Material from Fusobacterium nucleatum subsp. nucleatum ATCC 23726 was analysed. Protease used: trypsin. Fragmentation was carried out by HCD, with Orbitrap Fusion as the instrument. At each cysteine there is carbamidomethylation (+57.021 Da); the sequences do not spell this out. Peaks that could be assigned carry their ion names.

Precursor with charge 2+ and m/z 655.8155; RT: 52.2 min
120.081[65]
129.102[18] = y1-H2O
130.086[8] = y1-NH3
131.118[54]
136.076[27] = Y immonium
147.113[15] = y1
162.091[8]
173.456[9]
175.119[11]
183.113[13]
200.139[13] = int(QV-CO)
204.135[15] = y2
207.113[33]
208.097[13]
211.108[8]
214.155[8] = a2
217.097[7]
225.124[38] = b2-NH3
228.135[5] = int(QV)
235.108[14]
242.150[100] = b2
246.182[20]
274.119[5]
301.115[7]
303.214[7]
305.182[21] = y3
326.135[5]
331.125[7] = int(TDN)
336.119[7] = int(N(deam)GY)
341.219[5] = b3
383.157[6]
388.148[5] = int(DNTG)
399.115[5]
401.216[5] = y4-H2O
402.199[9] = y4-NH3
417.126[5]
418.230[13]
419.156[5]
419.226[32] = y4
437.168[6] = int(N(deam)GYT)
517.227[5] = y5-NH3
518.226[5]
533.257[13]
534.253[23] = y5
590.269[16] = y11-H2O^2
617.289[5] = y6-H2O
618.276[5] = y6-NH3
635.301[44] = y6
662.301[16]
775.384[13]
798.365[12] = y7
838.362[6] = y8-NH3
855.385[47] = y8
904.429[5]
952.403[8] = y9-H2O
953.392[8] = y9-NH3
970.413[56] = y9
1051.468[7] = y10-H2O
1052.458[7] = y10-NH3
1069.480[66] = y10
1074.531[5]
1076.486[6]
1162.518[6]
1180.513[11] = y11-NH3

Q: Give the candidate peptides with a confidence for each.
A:
1. IQVN(deam)GYTDNTGK [99%]

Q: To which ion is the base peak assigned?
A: m/z 242.150 is labelled b2, which refers to the first 2 residues (IQ), charge 1+.

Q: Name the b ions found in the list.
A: b2 and b3.

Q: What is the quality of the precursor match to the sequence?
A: The deviation from the calculated m/z of 655.8148 is +1.1 ppm.

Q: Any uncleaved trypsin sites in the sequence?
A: There are none.